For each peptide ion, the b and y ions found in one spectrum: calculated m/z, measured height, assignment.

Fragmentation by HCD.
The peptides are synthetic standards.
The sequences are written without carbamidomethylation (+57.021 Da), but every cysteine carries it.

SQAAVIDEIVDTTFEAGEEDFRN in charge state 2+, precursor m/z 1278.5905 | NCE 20
216.10 : 8 [b2]
287.14 : 16 [b3]
289.16 : 26 [y2]
358.17 : 36 [b4]
436.23 : 29 [y3]
457.24 : 79 [b5]
551.26 : 27 [y4]
570.32 : 48 [b6]
680.30 : 32 [y5]
685.35 : 23 [b7]
809.34 : 14 [y6]
814.39 : 49 [b8]
866.36 : 100 [y7]
927.48 : 84 [b9]
937.40 : 86 [y8]
1026.55 : 63 [b10]
1050.47 : 6 [y18^2]
1066.44 : 63 [y9]
1100.01 : 5 [y19^2]
1135.53 : 3 [y20^2]
1141.57 : 35 [b11]
1171.05 : 5 [y21^2]
1212.56 : 21 [b22^2]
1213.51 : 83 [y10]
1242.62 : 30 [b12]
1314.56 : 45 [y11]
1343.67 : 7 [b13]
1415.61 : 37 [y12]
1490.74 : 7 [b14]
1530.63 : 82 [y13]
1619.78 : 17 [b15]
1629.70 : 66 [y14]
1690.82 : 18 [b16]
1742.79 : 18 [y15]
1747.84 : 3 [b17]
1871.83 : 8 [y16]
1876.88 : 4 [b18]
1986.86 : 19 [y17]

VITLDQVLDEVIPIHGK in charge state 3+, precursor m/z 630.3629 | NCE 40
147.11 : 4 [y1]
204.13 : 13 [y2]
213.16 : 28 [b2]
276.17 : 6 [y5^2]
314.21 : 11 [b3]
332.71 : 1 [y6^2]
341.19 : 70 [y3]
427.29 : 2 [b4]
454.28 : 6 [y4]
542.32 : 5 [b5]
551.33 : 100 [y5]
664.41 : 18 [y6]
670.38 : 7 [b6]
763.48 : 6 [y7]
769.45 : 4 [b7]
892.53 : 5 [y8]
1007.55 : 12 [y9]
1120.64 : 11 [y10]
1219.70 : 3 [y11]
1462.79 : 1 [y13]

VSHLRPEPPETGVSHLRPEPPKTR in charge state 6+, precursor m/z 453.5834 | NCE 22
175.12 : 1 [y1]
187.11 : 3 [b2]
276.17 : 1 [y2]
297.18 : 2 [b5^2]
299.69 : 11 [y5^2]
306.17 : 5 [b8^3]
338.52 : 1 [b9^3]
381.54 : 5 [b10^3]
404.26 : 1 [y3]
410.23 : 25 [b7^2]
410.91 : 4 [y10^3]
412.73 : 1 [y7^2]
415.22 : 1 [b11^3]
439.92 : 42 [y11^3]
458.75 : 89 [b8^2]
472.94 : 21 [y12^3]
490.79 : 1 [y8^2]
491.95 : 94 [y13^3]
501.31 : 1 [y4]
507.28 : 24 [b9^2]
525.63 : 100 [y14^3]
547.33 : 4 [y9^2]
568.64 : 5 [y15^3]
571.80 : 42 [b10^2]
593.35 : 2 [b5]
598.37 : 2 [y5]
601.00 : 1 [y16^3]
615.86 : 4 [y10^2]
622.33 : 3 [b11^2]
650.84 : 5 [b12^2]
659.37 : 8 [y11^2]
819.45 : 3 [b7]
824.46 : 1 [y7]
916.50 : 1 [b8]

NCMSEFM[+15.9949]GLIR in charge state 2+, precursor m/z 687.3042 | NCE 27
175.12 : 29 [y1]
275.08 : 100 [b2]
288.20 : 12 [y2]
406.12 : 26 [b3]
458.31 : 17 [y4]
493.15 : 9 [b4]
605.34 : 15 [y5]
630.28 : 17 [y10^2]
752.41 : 42 [y6]
881.45 : 33 [y7]
968.49 : 96 [y8]
1099.53 : 84 [y9]

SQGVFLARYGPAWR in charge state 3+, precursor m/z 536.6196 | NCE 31
175.12 : 4 [y1]
216.10 : 17 [b2]
273.12 : 7 [b3]
372.19 : 1 [b4]
453.24 : 1 [y7^2]
488.76 : 6 [y8^2]
529.29 : 1 [y4]
545.30 : 9 [y9^2]
586.31 : 2 [y5]
618.84 : 34 [y10^2]
668.37 : 9 [y11^2]
696.88 : 100 [y12^2]
749.37 : 3 [y6]
760.91 : 1 [y13^2]

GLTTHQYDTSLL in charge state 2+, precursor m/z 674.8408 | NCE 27
132.10 : 20 [y1]
171.11 : 5 [b2]
245.19 : 45 [y2]
272.16 : 3 [b3]
332.22 : 4 [y3]
433.27 : 2 [y4]
458.71 : 8 [b8^2]
509.24 : 14 [b9^2]
510.27 : 6 [b5]
539.26 : 1 [y9^2]
548.29 : 1 [y5]
552.75 : 20 [b10^2]
609.29 : 5 [b11^2]
638.33 : 15 [b6]
801.39 : 19 [b7]
916.42 : 30 [b8]
1017.46 : 24 [b9]
1077.52 : 2 [y9]
1104.50 : 100 [b10]
1178.57 : 4 [y10]
1217.58 : 21 [b11]

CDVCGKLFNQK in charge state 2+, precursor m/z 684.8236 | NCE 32
147.11 : 21 [y1]
275.17 : 12 [y2]
276.06 : 100 [b2]
375.13 : 51 [b3]
389.21 : 19 [y3]
497.76 : 15 [y8^2]
535.16 : 9 [b4]
536.28 : 22 [y4]
547.29 : 22 [y9^2]
604.81 : 7 [y10^2]
649.37 : 23 [y5]
720.28 : 5 [b6]
777.46 : 4 [y6]
833.36 : 11 [b7]
834.48 : 41 [y7]
980.43 : 11 [b8]
994.51 : 59 [y8]
1093.58 : 16 [y9]

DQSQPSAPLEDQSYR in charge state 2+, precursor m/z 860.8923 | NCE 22
244.09 : 27 [b2]
331.12 : 7 [b3]
459.18 : 15 [b4]
553.27 : 4 [y4]
556.24 : 3 [b5]
631.80 : 30 [y11^2]
695.83 : 4 [y12^2]
714.31 : 6 [b7]
739.35 : 4 [y13^2]
1007.48 : 39 [y8]
1078.52 : 7 [y9]
1262.60 : 100 [y11]
1477.69 : 4 [y13]